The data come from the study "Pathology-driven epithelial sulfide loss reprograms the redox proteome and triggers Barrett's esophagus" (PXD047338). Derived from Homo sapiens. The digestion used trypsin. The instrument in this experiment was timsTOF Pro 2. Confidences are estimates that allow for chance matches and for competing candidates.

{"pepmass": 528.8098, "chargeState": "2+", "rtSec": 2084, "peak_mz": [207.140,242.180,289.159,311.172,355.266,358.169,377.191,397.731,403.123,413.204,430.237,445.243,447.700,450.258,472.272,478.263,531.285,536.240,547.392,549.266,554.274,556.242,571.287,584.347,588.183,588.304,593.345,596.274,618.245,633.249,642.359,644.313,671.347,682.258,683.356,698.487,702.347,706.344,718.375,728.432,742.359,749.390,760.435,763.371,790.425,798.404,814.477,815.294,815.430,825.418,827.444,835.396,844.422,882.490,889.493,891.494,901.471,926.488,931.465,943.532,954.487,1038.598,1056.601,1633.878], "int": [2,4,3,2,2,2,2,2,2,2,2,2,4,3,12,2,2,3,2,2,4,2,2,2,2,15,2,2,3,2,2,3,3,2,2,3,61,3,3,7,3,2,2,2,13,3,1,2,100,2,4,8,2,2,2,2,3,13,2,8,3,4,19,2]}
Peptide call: IKLNGLENR, confident, 99%
PTMs: none | Formula: C45H81N15O14 | Monoisotopic mass: 1055.6087 Da | Matched intensity: 63% | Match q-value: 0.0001
Labelled peaks: 289.159 (y2), 531.285 (y4), 588.304 (y5), 702.347 (y6), 815.430 (y7), 943.532 (y8), 472.272 (y8^2+), 355.266 (b3), 882.490 (b8), 798.404 (y7-NH3), 926.488 (y8-NH3), 1056.601 (precursor)